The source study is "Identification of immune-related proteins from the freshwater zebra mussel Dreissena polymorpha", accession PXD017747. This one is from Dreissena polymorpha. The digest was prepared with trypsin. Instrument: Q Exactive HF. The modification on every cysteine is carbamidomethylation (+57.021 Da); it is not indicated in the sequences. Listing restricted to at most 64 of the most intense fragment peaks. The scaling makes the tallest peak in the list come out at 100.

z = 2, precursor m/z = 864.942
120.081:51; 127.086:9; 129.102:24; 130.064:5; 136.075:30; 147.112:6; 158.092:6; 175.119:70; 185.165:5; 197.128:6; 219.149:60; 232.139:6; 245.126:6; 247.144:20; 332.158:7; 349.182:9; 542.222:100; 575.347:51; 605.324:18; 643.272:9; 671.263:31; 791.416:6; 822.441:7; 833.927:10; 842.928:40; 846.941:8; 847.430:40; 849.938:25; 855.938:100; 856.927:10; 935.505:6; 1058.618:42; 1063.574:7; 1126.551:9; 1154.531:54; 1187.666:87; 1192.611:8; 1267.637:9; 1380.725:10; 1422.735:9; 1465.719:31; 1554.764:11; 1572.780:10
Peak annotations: {"120.081": "immonium F", "158.092": "y1-17", "175.119": "y1", "219.149": "a2", "245.126": "y2-17", "247.144": "b2", "332.158": "y3-17", "349.182": "y3", "542.222": "b5", "575.347": "y5", "643.272": "a6", "671.263": "b6", "791.416": "y15^2", "855.938": "p-18^2", "1058.618": "y10", "1154.531": "b11", "1187.666": "y11", "1465.719": "y14-17", "1554.764": "b15"}
Peptide: FVGTDEGALIEILSSR + a sodium ion in place of a proton (+21.982 Da) (site open)
Est. probability: 90%
Neutral mass: 1727.869 Da